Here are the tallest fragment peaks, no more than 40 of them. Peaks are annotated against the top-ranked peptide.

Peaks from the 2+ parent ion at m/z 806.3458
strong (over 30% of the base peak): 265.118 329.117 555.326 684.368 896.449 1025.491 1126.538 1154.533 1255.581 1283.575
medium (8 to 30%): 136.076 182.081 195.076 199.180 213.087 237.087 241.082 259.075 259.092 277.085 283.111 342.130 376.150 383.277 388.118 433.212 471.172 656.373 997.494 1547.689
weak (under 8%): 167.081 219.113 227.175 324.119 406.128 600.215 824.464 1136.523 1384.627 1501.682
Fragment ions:
- 136.076: imm. Y
- 182.081: y1
- 199.180: a2
- 213.087: int PD
- 227.175: b2
- 241.082: int EE-H2O
- 259.075: int EM(ox)-H2O
- 259.092: int EE
- 265.118: y2-CH4SO
- 277.085: int EM(ox)
- 324.119: int DEP-H2O
- 329.117: y2
- 342.130: int DEP
- 383.277: b3
- 388.118: int EEM(ox)-H2O
- 406.128: int EEM(ox)
- 471.172: int EPDE
- 555.326: b5
- 600.215: int PDEEE
- 656.373: a6
- 684.368: b6
- 896.449: b8
- 997.494: a9
- 1025.491: b9
- 1126.538: a10
- 1136.523: b10-H2O
- 1154.533: b10
- 1255.581: a11
- 1283.575: b11
Suggested sequence: IIRGDEPDEEEM(ox)Y, probability 99%
Modifications: oxidation on M12
Molecular formula: C67H102N16O28S
Calculated mass: 1610.6770 Da
Backbone bonds with an ion: 9 of 12
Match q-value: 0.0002
Species: Caenorhabditis elegans
Neutral mass: 1610.677 Da
Peptide ends: one end was not made by the enzyme

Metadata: organism=Caenorhabditis elegans. The sample: strain: syp-4::ha(ie29); gfp::cosa-1(meIs8); genotype: HA-tagged SYP-4, GFP-tagged COSA-1; material: meiotic nuclei from germline; time: young adult (48 hours after L1); medium: peptone-enriched nematode growth medium with E. coli OP50; treatment: bait: anti-HA antibody (SYP-4::HA); extract: anti-HA immunoprecipitation, in-gel digestion. For digestion, chymotrypsin was used.